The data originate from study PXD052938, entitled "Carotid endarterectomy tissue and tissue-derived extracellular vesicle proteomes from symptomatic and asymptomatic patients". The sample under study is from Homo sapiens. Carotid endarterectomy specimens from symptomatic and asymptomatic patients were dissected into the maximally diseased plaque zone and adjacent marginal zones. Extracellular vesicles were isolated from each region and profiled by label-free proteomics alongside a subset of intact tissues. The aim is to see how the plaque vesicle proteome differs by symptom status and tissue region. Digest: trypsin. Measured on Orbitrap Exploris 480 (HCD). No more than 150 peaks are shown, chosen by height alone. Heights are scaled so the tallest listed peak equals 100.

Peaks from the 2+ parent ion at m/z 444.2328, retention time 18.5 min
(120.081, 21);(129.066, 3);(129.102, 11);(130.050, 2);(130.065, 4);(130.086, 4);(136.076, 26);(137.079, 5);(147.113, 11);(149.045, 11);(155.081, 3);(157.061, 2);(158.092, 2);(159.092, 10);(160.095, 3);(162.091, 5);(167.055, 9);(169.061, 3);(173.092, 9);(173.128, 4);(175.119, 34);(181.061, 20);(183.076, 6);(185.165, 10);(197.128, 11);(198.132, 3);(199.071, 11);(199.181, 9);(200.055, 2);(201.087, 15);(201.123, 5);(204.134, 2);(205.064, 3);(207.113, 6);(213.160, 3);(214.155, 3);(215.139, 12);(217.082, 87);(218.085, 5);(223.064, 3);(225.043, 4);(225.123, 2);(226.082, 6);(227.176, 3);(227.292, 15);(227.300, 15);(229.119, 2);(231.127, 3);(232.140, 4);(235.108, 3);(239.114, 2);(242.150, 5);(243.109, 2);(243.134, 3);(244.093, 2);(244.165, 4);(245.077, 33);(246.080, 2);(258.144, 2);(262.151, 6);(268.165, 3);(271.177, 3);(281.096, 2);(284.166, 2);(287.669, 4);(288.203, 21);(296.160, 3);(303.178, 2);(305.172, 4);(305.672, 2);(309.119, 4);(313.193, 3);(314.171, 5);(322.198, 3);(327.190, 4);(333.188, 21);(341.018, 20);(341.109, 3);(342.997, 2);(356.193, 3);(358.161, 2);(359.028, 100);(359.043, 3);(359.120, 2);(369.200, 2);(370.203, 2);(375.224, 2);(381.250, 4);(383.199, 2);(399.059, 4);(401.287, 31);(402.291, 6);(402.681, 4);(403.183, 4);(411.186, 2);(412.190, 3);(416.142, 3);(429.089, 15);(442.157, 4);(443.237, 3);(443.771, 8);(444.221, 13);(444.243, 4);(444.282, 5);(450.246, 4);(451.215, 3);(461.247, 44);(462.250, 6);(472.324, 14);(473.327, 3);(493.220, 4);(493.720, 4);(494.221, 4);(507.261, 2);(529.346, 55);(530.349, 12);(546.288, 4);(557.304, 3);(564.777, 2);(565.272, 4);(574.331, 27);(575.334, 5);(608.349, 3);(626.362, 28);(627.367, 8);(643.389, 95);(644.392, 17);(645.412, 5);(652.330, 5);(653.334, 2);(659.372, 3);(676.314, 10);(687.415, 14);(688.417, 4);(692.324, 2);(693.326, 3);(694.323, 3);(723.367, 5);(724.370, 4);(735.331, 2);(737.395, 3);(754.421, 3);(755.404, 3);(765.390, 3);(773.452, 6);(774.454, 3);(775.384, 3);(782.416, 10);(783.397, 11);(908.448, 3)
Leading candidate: DENGALIR
Est. probability: 99%
Mods: none
Theoretical neutral mass: 886.4508 Da
Matched intensity: 37%
Bonds covered: 6 of 7
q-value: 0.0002
Observed mass: 886.451 Da
Order taken from the database: D1-E2
Assigned peaks:
158.092 → y1-NH3+
175.119 → y1+
217.082 → a2+
218.085 → a2+ 13C
242.150 → int(GAL)
243.109 → int(NGA)
245.077 → b2+
246.080 → b2+ 13C
271.177 → y2-NH3+
288.203 → y2+
322.198 → y6++
341.109 → b3-H2O+
356.193 → int(NGAL)
359.120 → b3+
401.287 → y3+
402.291 → y3+ 13C
416.142 → b4+
472.324 → y4+
473.327 → y4+ 13C
529.346 → y5+
530.349 → y5+ 13C
626.362 → y6-NH3+
627.367 → y6-NH3+ 13C
643.389 → y6+
644.392 → y6+ 13C
754.421 → y7-H2O+
755.404 → y7-NH3+